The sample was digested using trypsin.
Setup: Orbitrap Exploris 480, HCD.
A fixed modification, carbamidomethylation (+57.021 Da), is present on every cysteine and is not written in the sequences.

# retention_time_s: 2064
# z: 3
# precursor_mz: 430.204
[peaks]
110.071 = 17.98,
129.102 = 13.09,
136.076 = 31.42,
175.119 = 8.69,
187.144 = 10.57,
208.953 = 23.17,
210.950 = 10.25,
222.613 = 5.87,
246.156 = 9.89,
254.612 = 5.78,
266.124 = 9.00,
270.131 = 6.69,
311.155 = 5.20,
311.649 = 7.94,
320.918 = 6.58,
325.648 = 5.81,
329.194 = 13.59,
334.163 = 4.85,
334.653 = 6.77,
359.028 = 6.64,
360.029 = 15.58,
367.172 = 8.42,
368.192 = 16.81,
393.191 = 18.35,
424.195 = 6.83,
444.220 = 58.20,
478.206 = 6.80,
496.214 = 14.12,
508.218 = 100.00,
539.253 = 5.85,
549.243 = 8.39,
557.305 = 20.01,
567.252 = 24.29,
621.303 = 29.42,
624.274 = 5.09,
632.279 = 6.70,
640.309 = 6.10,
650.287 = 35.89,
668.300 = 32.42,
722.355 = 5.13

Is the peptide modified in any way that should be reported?
Yes, this peptide carries oxidation on M10.

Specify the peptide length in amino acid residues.
12 residues long.

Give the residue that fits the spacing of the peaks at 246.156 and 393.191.
The distance between the peaks is 147.035, which fits the residue mass of methionine (M) with oxidation, 147.035.

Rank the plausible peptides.
AGHTEATIDM[Oxidation]AR
Est. probability: 0.99

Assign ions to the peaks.
immonium H at 110.071 | y1 at 175.119 | y4-CH4SO 2+ at 222.613 | y2 at 246.156 | y4 2+ at 254.612 | b3 at 266.124 | y5 2+ at 311.155 | b7-H2O 2+ at 325.648 | y3-CH4SO at 329.194 | b7 2+ at 334.653 | b4 at 367.172 | y3 at 393.191 | prec-H2O 3+ at 424.195 | y4-CH4SO at 444.220 | b5-H2O at 478.206 | b5 at 496.214 | y4 at 508.218 | a6 at 539.253 | b6-H2O at 549.243 | y5-CH4SO at 557.305 | b6 at 567.252 | y5 at 621.303 | a7 at 640.309 | b7-H2O at 650.287 | b7 at 668.300 | y6 at 722.355

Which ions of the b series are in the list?
b3, b4, b5, b6 and b7.